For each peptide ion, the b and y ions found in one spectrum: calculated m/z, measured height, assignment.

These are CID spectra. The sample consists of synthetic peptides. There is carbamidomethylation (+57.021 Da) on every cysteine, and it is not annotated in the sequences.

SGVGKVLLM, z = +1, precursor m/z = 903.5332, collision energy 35
263.142/1 [y2]; 301.151/1 [b4]; 376.226/1 [y3]; 429.246/9 [b5]; 475.295/1 [y4];
528.314/22 [b6]; 603.390/1 [y5]; 641.398/33 [b7]; 660.411/4 [y6]; 754.482/100 [b8];
759.480/1 [y7]; 816.501/1 [y8]

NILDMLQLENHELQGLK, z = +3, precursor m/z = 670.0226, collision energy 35
223.142/1 [y4++]; 228.134/4 [b2]; 260.197/1 [y2]; 317.218/1 [y3]; 341.218/2 [b3];
412.735/1 [y7++]; 445.277/1 [y4]; 456.245/1 [b4]; 469.756/1 [y8++]; 534.278/1 [y9++];
558.361/1 [y5]; 587.286/1 [b5]; 590.820/1 [y10++]; 654.849/2 [y11++]; 687.404/1 [y6];
700.370/1 [b6]; 711.391/3 [y12++]; 725.853/1 [b12++]; 776.911/4 [y13++]; 824.462/1 [y7];
828.428/1 [b7]; 834.425/18 [y14++]; 846.425/1 [b14++]; 874.935/1 [b15++]; 890.967/100 [y15++];
931.477/2 [b16++]; 938.505/1 [y8]; 941.512/1 [b8]; 947.509/1 [y16++]; 1067.548/1 [y9];
1070.555/1 [b9]; 1180.632/1 [y10]

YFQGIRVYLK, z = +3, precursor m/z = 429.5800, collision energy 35
147.113/1 [y1]; 212.134/1 [y3++]; 260.197/1 [y2]; 261.668/1 [y4++]; 311.139/10 [b2];
339.719/1 [y5++]; 383.206/1 [b6++]; 396.261/1 [y6++]; 423.260/1 [y3]; 424.771/4 [y7++];
432.740/1 [b7++]; 439.198/1 [b3]; 488.801/100 [y8++]; 496.219/1 [b4]; 514.272/1 [b8++];
522.329/1 [y4]; 562.335/50 [y9++]; 570.814/1 [b9++]; 609.303/1 [b5]; 678.430/1 [y5];
765.404/1 [b6]; 791.514/1 [y6]; 848.535/1 [y7]; 864.473/1 [b7]; 1027.536/1 [b8]

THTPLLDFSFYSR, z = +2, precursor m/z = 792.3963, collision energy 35
239.114/8 [b2]; 262.151/1 [y2]; 332.195/1 [b6++]; 340.162/17 [b3]; 389.708/1 [b7++];
403.695/1 [y6++]; 425.214/2 [y3]; 437.214/1 [b4]; 461.209/3 [y7++]; 463.243/1 [b8++];
550.298/2 [b5]; 572.283/2 [y4]; 574.293/2 [y9++]; 580.293/1 [b10++]; 622.819/4 [y10++];
659.315/4 [y5]; 661.824/4 [b11++]; 663.382/3 [b6]; 673.343/9 [y11++]; 705.340/1 [b12++];
741.872/7 [y12++]; 778.409/7 [b7]; 806.383/16 [y6]; 921.410/11 [y7]; 925.478/1 [b8];
1012.510/2 [b9]; 1034.494/7 [y8]; 1147.578/3 [y9]; 1159.578/1 [b10]; 1244.631/100 [y10];
1345.679/42 [y11]; 1409.674/2 [b12]

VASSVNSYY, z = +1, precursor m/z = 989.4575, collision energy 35
345.145/8 [y2]; 345.177/8 [b4]; 432.177/1 [y3]; 444.245/11 [b5]; 546.219/17 [y4];
558.288/17 [b6]; 645.288/27 [y5]; 645.320/27 [b7]; 732.320/6 [y6]; 808.384/100 [b8];
819.352/23 [y7]; 890.389/3 [y8]

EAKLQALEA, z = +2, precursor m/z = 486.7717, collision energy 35
201.087/59 [b2]; 219.098/49 [y2]; 321.184/1 [b6++]; 329.182/6 [b3]; 332.182/17 [y3];
377.727/4 [b7++]; 386.732/3 [y7++]; 403.219/31 [y4]; 422.250/1 [y8++]; 442.248/100 [b8++];
442.266/100 [b4]; 531.277/5 [y5]; 570.325/12 [b5]; 641.362/5 [b6]; 644.361/5 [y6];
754.446/37 [b7]; 772.456/6 [y7]; 843.493/1 [y8]; 883.488/4 [b8]

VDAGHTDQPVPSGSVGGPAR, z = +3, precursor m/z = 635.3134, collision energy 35
215.103/1 [b2]; 229.130/1 [y5++]; 246.156/1 [y2]; 278.664/1 [y6++]; 286.140/1 [b3];
291.138/1 [b6++]; 322.180/1 [y7++]; 343.161/1 [b4]; 343.209/1 [y3]; 394.206/1 [y9++];
400.230/2 [y4]; 412.680/3 [b8++]; 442.733/80 [y10++]; 457.252/12 [y5]; 461.207/28 [b9++];
480.220/1 [b5]; 492.267/1 [y11++]; 510.741/79 [b10++]; 540.793/5 [y12++]; 556.320/3 [y6];
559.267/2 [b11++]; 581.268/1 [b6]; 602.783/9 [b12++]; 604.823/3 [y13++]; 643.352/2 [y7];
662.336/1 [y14++]; 674.810/4 [b14++]; 696.295/1 [b7]; 700.374/7 [y8]; 724.344/8 [b15++];
752.855/2 [b16++]; 781.366/1 [b17++]; 781.390/1 [y16++]; 787.406/4 [y9]; 824.353/10 [b8];
845.419/1 [y18++]; 865.411/1 [b19++]; 884.458/100 [y10]; 902.932/1 [y19++]; 921.406/3 [b9];
983.527/1 [y11]; 1020.474/33 [b10]; 1080.580/1 [y12]; 1204.559/1 [b12]; 1261.581/1 [b13];
1348.613/1 [b14]

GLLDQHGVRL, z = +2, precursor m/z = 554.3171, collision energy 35
171.113/7 [b2]; 284.197/10 [b3]; 288.203/32 [y2]; 291.180/6 [y5++]; 355.209/10 [y6++];
361.185/1 [b7++]; 387.271/12 [y3]; 399.224/17 [b4]; 412.722/50 [y7++]; 444.293/98 [y4];
469.264/100 [y8++]; 488.770/73 [b9++]; 525.806/23 [y9++]; 527.282/10 [b5]; 581.352/83 [y5];
664.341/39 [b6]; 709.410/55 [y6]; 721.363/8 [b7]; 820.431/26 [b8]; 824.437/64 [y7];
937.521/22 [y8]; 976.532/1 [b9]; 1050.605/1 [y9]

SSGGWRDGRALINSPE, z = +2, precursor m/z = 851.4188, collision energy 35
245.113/6 [y2]; 332.145/2 [y3]; 402.175/1 [b8++]; 446.188/2 [y4]; 450.251/1 [y8++];
475.194/1 [b5]; 480.226/5 [b9++]; 515.744/2 [b10++]; 536.275/1 [y10++]; 559.272/4 [y5];
572.286/6 [b11++]; 614.326/8 [y11++]; 628.828/8 [b12++]; 631.295/9 [b6]; 672.356/4 [y6];
685.850/16 [b13++]; 707.365/7 [y12++]; 729.366/27 [b14++]; 735.876/7 [y13++]; 743.393/6 [y7];
746.322/100 [b7]; 764.387/22 [y14++]; 777.892/51 [b15++]; 803.343/8 [b8]; 899.495/4 [y8];
956.516/94 [y9]; 959.444/9 [b9]; 1030.481/3 [b10]; 1071.543/11 [y10]; 1143.565/2 [b11];
1227.644/1 [y11]; 1256.649/2 [b12]; 1370.692/1 [b13]; 1413.723/2 [y12]; 1457.724/2 [b14];
1470.745/1 [y13]; 1554.777/1 [b15]

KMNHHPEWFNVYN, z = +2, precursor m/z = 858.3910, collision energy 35
260.143/1 [b2]; 296.124/4 [y2]; 373.182/1 [b6++]; 374.186/1 [b3]; 395.193/1 [y3];
509.235/1 [y4]; 511.245/9 [b4]; 530.743/2 [b8++]; 603.272/1 [y9++]; 604.277/2 [b9++];
648.303/36 [b5]; 656.304/3 [y5]; 661.298/14 [b10++]; 710.833/100 [b11++]; 728.823/5 [y11++];
745.356/5 [b6]; 792.364/91 [b12++]; 794.344/12 [y12++]; 842.383/6 [y6]; 874.399/7 [b7];
971.426/1 [y7]; 1060.478/10 [b8]; 1068.479/27 [y8]; 1205.537/7 [y9]; 1207.547/12 [b9];
1321.589/5 [b10]; 1342.596/2 [y10]; 1420.658/7 [b11]; 1456.639/1 [y11]; 1583.721/1 [b12];
1587.680/1 [y12]

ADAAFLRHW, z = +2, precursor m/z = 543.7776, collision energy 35
187.071/2 [b2]; 205.097/4 [y1]; 258.108/8 [b3]; 306.174/1 [y4++]; 329.146/4 [b4];
342.156/6 [y2]; 373.203/1 [b7++]; 379.708/7 [y5++]; 415.227/11 [y6++]; 441.733/15 [b8++];
450.746/100 [y7++]; 476.214/4 [b5]; 498.257/13 [y3]; 508.259/7 [y8++]; 589.298/1 [b6];
611.341/19 [y4]; 745.399/11 [b7]; 758.410/24 [y5]; 829.447/6 [y6]; 882.458/15 [b8];
900.484/6 [y7]; 1015.511/1 [y8]

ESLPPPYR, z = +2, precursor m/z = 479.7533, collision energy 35
175.119/1 [y1]; 217.082/1 [b2]; 315.174/100 [y5++]; 330.166/10 [b3]; 338.182/1 [y2];
371.716/8 [y6++]; 415.232/1 [y7++]; 427.219/2 [b4]; 435.235/7 [y3]; 524.271/1 [b5];
532.288/23 [y4]; 621.324/1 [b6]; 629.341/41 [y5]; 742.425/2 [y6]; 784.388/1 [b7];
829.457/1 [y7]

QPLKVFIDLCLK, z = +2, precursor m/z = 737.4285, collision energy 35
226.119/11 [b2]; 260.197/6 [y2]; 339.203/11 [b3]; 357.221/9 [b6++]; 413.763/10 [b7++];
420.228/10 [y3]; 467.298/10 [b4]; 471.276/2 [b8++]; 504.283/13 [y8++]; 527.818/24 [b9++];
533.312/69 [y4]; 566.366/100 [b5]; 624.873/35 [y10++]; 648.339/26 [y5]; 664.376/34 [b11++];
673.399/40 [y11++]; 713.434/31 [b6]; 761.423/16 [y6]; 826.519/5 [b7]; 908.491/67 [y7];
941.545/45 [b8]; 1007.559/37 [y8]; 1054.630/4 [b9]; 1135.654/9 [y9]; 1214.660/1 [b10];
1248.738/14 [y10]; 1327.744/10 [b11]; 1345.791/6 [y11]

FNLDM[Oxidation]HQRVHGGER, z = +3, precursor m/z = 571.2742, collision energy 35
175.119/4 [y1]; 181.095/1 [y3++]; 262.119/29 [b2]; 278.135/4 [y5++]; 304.162/1 [y2];
327.670/1 [y6++]; 361.183/1 [y3]; 375.203/5 [b3]; 387.666/1 [b6++]; 405.720/15 [y7++];
418.204/13 [y4]; 451.695/1 [b7++]; 469.749/18 [y8++]; 490.230/10 [b4]; 529.745/11 [b8++];
538.279/28 [y9++]; 555.263/16 [y5]; 611.797/43 [y10++]; 637.265/29 [b5]; 647.809/10 [b10++];
654.332/4 [y6]; 669.310/61 [y11++]; 676.320/2 [b11++]; 704.831/1 [b12++]; 725.852/100 [y12++];
769.352/18 [b13++]; 774.324/8 [b6]; 782.874/23 [y13++]; 810.433/1 [y7]; 902.383/3 [b7];
938.492/1 [y8]; 1058.484/1 [b8]; 1075.550/1 [y9]; 1157.552/1 [b9]; 1294.611/1 [b10]